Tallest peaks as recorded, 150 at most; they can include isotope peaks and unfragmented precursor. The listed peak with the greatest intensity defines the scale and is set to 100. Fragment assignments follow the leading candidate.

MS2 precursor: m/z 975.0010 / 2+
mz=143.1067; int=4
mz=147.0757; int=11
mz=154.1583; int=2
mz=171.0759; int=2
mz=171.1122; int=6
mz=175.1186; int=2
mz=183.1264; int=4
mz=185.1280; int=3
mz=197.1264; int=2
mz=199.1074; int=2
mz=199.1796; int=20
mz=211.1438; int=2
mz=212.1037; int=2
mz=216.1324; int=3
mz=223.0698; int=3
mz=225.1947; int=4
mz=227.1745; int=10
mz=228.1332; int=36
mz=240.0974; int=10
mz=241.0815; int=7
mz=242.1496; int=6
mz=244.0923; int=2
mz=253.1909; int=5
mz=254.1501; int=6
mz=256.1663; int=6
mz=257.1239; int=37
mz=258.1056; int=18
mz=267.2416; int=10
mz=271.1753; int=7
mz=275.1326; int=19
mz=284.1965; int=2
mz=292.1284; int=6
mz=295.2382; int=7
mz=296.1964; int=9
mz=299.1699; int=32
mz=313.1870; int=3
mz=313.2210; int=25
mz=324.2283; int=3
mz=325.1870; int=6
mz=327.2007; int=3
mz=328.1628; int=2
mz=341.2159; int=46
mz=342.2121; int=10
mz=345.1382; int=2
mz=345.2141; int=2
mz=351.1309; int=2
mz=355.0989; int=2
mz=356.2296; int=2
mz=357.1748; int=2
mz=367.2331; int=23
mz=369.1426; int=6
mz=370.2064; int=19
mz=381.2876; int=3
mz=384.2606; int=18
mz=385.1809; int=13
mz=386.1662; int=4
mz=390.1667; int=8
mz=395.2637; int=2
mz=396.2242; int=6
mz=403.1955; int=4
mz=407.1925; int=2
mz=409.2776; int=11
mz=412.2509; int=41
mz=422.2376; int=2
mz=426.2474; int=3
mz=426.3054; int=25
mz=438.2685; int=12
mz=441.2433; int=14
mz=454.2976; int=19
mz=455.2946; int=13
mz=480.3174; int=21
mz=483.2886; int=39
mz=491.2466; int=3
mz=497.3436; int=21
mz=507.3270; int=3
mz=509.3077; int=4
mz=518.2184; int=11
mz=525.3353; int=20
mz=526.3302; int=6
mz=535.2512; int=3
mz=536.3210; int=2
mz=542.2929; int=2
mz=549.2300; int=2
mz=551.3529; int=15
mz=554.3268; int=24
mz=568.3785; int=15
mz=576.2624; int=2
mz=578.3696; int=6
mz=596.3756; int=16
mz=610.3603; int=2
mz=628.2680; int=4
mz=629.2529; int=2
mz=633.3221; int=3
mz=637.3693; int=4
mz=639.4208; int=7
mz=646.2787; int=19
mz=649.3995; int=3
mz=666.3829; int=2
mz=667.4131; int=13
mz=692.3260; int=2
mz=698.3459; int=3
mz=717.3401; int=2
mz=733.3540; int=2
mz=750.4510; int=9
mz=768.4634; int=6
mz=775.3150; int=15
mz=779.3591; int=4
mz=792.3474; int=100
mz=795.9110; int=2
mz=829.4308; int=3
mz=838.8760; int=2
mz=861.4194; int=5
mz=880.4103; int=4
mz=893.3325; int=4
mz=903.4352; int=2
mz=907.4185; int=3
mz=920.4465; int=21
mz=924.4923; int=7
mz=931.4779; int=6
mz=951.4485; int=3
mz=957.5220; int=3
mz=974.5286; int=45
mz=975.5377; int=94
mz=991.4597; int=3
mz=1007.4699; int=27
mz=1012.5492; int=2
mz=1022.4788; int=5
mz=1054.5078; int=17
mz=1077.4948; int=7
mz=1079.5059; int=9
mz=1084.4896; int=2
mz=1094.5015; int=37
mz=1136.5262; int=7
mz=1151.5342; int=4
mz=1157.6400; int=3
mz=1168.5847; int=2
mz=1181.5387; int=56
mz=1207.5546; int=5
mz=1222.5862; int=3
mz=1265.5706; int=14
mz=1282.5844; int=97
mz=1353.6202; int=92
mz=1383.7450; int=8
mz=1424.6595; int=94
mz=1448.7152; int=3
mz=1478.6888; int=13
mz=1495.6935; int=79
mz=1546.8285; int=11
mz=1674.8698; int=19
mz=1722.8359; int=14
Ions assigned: 792.3474: y6, 1282.5844: y11, 1424.6595: y13, 1353.6202: y12, 1495.6935: y14, 1181.5387: y10, 341.2159: b4, 257.1239: y2-H2O, 1094.5015: y9, 228.1332: int(LGG), 299.1699: int(GGLA), 1007.4699: y8, 426.3054: a5, 313.2210: a4, 497.3436: a6, 920.4465: y7, 199.1796: a2, 525.3353: b6, 275.1326: y2, 454.2976: b5, 1674.8698: b17, 646.2787: int(PEYQQ), 258.1056: y2-NH3, 596.3756: b7, 775.3150: y6-NH3, 568.3785: a7, 1265.5706: y11-NH3, 1722.8359: y17, 1478.6888: y14-NH3, 667.4131: b8, 385.1809: y3-H2O, 518.2184: int(PEYQ), 147.0757: y1, 1546.8285: b16, 227.1745: b2, 750.4510: b9-H2O, 1383.7450: b15, 390.1667: int(PEY), 639.4208: a8, 1077.4948: y9-NH3, 256.1663: int(LAA), 578.3696: b7-H2O, 242.1496: int(GLA), 768.4634: b9, 292.1284: int(YQ), 171.1122: int(LG), 386.1662: y3-NH3, 403.1955: y3, 185.1280: int(LA), 216.1324: int(SK), 313.1870: int(SKP), 327.2007: int(LAAA), 507.3270: b6-H2O, 829.4308: b17-NH3^2, 1157.6400: b13, 649.3995: b8-H2O, 549.2300: y4-NH3, 284.1965: b3
Top candidate: LLGGLAAATSSSKPEYQQQ
Assignment confidence: 0.99
Elemental formula: C84H137N23O30
Theoretical neutral mass: 1947.9902 Da
Precursor error: -1.4 ppm
Intensity explained: 64%
Backbone bonds with an ion: 16 of 18
Order taken from the database: P14-E15

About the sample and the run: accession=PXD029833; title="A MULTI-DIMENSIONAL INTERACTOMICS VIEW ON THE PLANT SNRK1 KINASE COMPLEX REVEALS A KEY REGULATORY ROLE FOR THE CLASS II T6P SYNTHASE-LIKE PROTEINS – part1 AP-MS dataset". Sample organism: Arabidopsis thaliana. Proteolysis: trypsin.